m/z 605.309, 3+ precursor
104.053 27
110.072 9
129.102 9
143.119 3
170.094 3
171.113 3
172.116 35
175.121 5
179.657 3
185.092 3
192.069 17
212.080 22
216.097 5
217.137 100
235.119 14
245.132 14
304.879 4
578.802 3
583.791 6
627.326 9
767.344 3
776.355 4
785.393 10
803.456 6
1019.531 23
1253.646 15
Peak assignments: 217.137 is a2 | 104.053 is immonium M | 1019.531 is y9 | 1253.646 is y11 | 245.132 is b2 | 235.119 is internal PH | 785.393 is y15++ | 627.326 is y11++ | 110.072 is immonium H | 803.456 is y7 | 175.121 is y1 | 216.097 is internal GGT | 578.802 is y10++ | 171.113 is internal LG | 143.119 is internal LG-CO
Peptide call: MLGGTTPHSETAEILTR
Estimated probability: 0.90
Modified residues: none | Molecular formula: C76H128N22O27S | Monoisotopic mass: 1812.9040 Da | Explained intensity: 70% | Bond coverage: 6 of 16 | Protein: Uncharacterized protein YwdA (ywdA, P39609) | Location: 37-53 | Taxon: Bacillus subtilis | Precursor neutral mass: 1812.905 Da | Residues the ladder does not order: M1-L2, G3-T6, S9-E10, T11-T16

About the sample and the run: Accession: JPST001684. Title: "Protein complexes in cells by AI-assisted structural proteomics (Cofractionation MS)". This sample is of Bacillus subtilis subsp. subtilis str. 168 origin. Conditions of this sample: strain: 168. The digesting enzyme was trypsin. These spectra were measured on Q Exactive.